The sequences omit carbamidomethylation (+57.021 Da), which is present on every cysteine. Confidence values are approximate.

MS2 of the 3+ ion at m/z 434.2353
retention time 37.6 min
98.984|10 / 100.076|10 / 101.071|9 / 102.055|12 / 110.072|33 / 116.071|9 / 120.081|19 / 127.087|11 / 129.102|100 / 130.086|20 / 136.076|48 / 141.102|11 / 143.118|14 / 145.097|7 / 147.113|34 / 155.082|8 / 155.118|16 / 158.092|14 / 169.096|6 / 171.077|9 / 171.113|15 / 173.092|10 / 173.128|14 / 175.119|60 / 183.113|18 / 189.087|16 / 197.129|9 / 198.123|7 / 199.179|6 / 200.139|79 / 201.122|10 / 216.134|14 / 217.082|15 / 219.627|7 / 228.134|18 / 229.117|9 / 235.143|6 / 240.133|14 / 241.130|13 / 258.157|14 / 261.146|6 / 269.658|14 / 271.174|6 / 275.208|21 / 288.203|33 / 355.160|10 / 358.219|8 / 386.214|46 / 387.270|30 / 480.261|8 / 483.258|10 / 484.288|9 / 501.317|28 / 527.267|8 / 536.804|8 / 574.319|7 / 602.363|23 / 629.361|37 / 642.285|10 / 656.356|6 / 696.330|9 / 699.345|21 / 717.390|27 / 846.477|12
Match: TRQPTDTNVIR (confidence 99%)
PTMs: none
Elemental formula: C53H93N19O19
Share of listed intensity explained: 30%
Bond coverage: 8 of 10
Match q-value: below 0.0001
Species: Mus musculus
Neutral mass: 1299.684 Da
Order not shown by the fragments: T1-R2, P4-T5
Assignments:
98.984|10 = none / 100.076|10 = none / 101.071|9 = immonium Q / 102.055|12 = none / 110.072|33 = none / 116.071|9 = none / 120.081|19 = none / 127.087|11 = none / 129.102|100 = none / 130.086|20 = none / 136.076|48 = none / 141.102|11 = none / 143.118|14 = none / 145.097|7 = none / 147.113|34 = none / 155.082|8 = none / 155.118|16 = none / 158.092|14 = y1-NH3 / 169.096|6 = none / 171.077|9 = none / 171.113|15 = none / 173.092|10 = none / 173.128|14 = none / 175.119|60 = y1 / 183.113|18 = none / 189.087|16 = none / 197.129|9 = none / 198.123|7 = none / 199.179|6 = none / 200.139|79 = none / 201.122|10 = none / 216.134|14 = none / 217.082|15 = none / 219.627|7 = none / 228.134|18 = none / 229.117|9 = none / 235.143|6 = none / 240.133|14 = none / 241.130|13 = b2-NH3 / 258.157|14 = b2 / 261.146|6 = none / 269.658|14 = none / 271.174|6 = y2-NH3 / 275.208|21 = none / 288.203|33 = y2 / 355.160|10 = none / 358.219|8 = a3 / 386.214|46 = b3 / 387.270|30 = y3 / 480.261|8 = none / 483.258|10 = none / 484.288|9 = y4-NH3 / 501.317|28 = y4 / 527.267|8 = none / 536.804|8 = none / 574.319|7 = none / 602.363|23 = y5 / 629.361|37 = none / 642.285|10 = none / 656.356|6 = none / 696.330|9 = none / 699.345|21 = b6 / 717.390|27 = y6 / 846.477|12 = none

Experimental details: The biological source of the sample is Mus musculus. The sample: material: whole brain lysate immunoprecipitate; treatment: anti-Gαo IP, GDP; dose: 100 µM nucleotide; extract: gel plug in-gel tryptic digest. Enzyme: trypsin. MS instrument: Q Exactive Plus.